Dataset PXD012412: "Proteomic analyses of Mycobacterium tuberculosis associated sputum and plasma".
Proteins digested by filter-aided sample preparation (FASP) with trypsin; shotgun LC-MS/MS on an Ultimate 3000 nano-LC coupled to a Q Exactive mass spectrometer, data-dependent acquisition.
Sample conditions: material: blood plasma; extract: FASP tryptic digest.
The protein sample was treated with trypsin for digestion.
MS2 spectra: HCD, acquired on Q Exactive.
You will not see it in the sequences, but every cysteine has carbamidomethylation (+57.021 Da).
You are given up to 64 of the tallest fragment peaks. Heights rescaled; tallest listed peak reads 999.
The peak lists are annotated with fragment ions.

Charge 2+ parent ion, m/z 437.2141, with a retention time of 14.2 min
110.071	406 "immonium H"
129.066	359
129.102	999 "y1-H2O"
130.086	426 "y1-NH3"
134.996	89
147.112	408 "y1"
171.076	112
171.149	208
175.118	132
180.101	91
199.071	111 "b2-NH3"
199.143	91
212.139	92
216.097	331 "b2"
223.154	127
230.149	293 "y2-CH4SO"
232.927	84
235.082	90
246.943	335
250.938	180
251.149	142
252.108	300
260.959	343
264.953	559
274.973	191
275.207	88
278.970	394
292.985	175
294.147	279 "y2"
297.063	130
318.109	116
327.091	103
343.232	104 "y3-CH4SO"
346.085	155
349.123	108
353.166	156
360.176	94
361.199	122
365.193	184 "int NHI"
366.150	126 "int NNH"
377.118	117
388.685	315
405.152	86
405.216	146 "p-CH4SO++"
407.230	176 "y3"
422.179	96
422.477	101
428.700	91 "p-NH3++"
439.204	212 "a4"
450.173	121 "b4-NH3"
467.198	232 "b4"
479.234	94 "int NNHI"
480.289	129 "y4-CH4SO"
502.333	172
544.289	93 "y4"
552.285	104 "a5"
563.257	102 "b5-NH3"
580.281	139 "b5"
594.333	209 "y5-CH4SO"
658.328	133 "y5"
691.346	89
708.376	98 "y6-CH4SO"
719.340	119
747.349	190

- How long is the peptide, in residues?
  Peptide length = 7 residues.

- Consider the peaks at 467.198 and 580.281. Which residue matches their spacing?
  The residue matching the gap of 113.083 is leucine or isoleucine (L/I), residue mass 113.084.

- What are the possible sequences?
    TNNHIM[Oxidation]K (confidence 99%)

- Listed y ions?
  y1, y2, y3, y4 and y5.

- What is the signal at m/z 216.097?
  m/z 216.097, ion b2, the first 2 residues (TN), charge 1+.

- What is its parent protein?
  Heparin cofactor 2 (SERPIND1, P05546, Homo sapiens), residues 262 to 268.

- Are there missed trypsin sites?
  Missed cleavages: none.